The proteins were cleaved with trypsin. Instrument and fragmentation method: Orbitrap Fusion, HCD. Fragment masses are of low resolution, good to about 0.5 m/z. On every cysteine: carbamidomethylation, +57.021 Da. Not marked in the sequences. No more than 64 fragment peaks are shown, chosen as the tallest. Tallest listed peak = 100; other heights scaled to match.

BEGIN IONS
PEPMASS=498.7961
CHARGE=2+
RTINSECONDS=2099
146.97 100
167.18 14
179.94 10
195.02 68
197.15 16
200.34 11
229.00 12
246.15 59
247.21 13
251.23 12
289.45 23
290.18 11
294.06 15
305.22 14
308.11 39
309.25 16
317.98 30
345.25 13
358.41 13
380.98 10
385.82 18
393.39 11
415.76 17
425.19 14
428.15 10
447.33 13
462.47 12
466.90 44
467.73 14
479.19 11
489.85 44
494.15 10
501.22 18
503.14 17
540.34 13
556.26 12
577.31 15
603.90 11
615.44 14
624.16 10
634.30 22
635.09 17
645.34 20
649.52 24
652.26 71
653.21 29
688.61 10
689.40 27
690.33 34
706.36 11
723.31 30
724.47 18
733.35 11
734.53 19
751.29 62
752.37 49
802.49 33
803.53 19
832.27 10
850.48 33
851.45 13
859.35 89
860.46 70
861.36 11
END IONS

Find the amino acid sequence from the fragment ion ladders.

A precursor at m/z 498.7961 with charge 2+ means a neutral mass of 995.578 Da.

Reading the y ions from the C-terminus, with water plus a proton (19.018) as the start:
y1 146.97: +127.95 = K/Q
y2 246.15: +99.18 = V
y ion 503.14: +256.99 = a gap that could be A + W, or C(+57.02) + P, or E + K/Q, or R + T
y ion 689.40: +186.26 = a gap that could be W, or A + D, or E + G, or S + V
y ion 802.49: +113.09 = L/I
y ion 859.35: +56.86 = G
Subtracting the last y ion from MH+: 137.23 = H

b ions, from the N-terminus, starting at a proton (1.007):
b2 195.02: +194.01 = a gap that could be G + H, or P + P
b3 308.11: +113.09 = L/I
b ion 494.15: +186.04 = a gap that could be W, or A + D, or E + G, or S + V
b ion 652.26: +158.11 = a gap that could be A + S, or G + T
b ion 751.29: +99.03 = V
b ion 850.48: +99.19 = V
Between the last b ion and the whole peptide (MH+ - H2O): 128.09 = K/Q

Together the steps give HGL[186.04 Da][158.11 Da]VV(K/Q), with each open stretch written as its mass. Each L may be isoleucine.

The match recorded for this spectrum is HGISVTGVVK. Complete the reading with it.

186.04: SV, 186.100 by calculation
158.11: TG, 158.069 by calculation
Calculated mass 995.576 Da; observed 995.578 Da.

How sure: 0.99
Peaks accounted for: 146.97 y1 | 246.15 y2 | 503.14 y5 | 689.40 y7 | 802.49 y8 | 859.35 y9 | 195.02 b2 | 308.11 b3 | 494.15 b5 | 652.26 b7 | 751.29 b8 | 850.48 b9 | 290.18 b3-H2O | 577.31 b6-H2O | 634.30 b7-H2O | 733.35 b8-H2O | 345.25 y3 or y7²⁺ | 489.85 precursor-H2O²⁺ | 653.21 b7 iso1 | 803.53 y8 iso1 | 851.45 b9 iso1